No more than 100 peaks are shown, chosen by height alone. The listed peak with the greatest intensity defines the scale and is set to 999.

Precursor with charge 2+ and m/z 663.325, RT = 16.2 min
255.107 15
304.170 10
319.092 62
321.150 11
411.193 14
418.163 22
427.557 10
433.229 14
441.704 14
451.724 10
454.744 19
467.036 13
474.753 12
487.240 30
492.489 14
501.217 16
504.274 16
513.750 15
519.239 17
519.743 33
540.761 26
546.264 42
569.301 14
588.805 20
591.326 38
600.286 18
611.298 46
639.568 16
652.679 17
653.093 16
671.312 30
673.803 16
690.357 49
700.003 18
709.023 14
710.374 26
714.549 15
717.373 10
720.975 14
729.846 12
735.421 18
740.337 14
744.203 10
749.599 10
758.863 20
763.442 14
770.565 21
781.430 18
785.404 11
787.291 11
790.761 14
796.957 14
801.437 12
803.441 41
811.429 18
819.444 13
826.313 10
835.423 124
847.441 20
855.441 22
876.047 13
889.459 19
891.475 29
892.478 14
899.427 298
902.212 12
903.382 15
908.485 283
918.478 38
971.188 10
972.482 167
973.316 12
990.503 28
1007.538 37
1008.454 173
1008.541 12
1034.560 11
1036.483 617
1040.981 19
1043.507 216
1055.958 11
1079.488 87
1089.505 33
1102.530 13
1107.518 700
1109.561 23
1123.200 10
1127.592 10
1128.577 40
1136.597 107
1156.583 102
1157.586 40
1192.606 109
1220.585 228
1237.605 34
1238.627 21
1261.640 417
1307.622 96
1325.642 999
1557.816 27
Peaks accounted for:
y7+: 811.429
y8+: 908.485
y8++: 454.744
y9+: 1007.538
y9++: 504.274
y10+: 1136.597
b2+: 319.092
b3+: 418.163
b5+: 671.312
b7+: 899.427
b8+: 1036.483
b9+: 1107.518
b10+: 1220.585
y8-NH3+: 891.475
y9-NH3+: 990.503
b7-CH4SO+: 835.423
b7-NH3++: 441.704
b8-CH4SO+: 972.482
b9-CH4SO+: 1043.507
b9-H2O+: 1089.505
b10-CH4SO+: 1156.583
a10+: 1192.606
precursor+: 1325.642
int. PRLDHA: 690.357
y8-NH3+ isotope: 892.478
y9+ isotope: 1008.541
b10-CH4SO+ isotope: 1157.586
Proposed peptides:
- (ac)-M(ox)EVPRLDHALS - high
Measured neutral mass: 1324.635 Da

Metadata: Species sampled: Rattus norvegicus. Sample conditions: material: striatal slice releasate; extract: C18 microbead capture. Was there a digestion step? No, the peptides were measured without protease treatment. The data come from timsTOF Pro 2.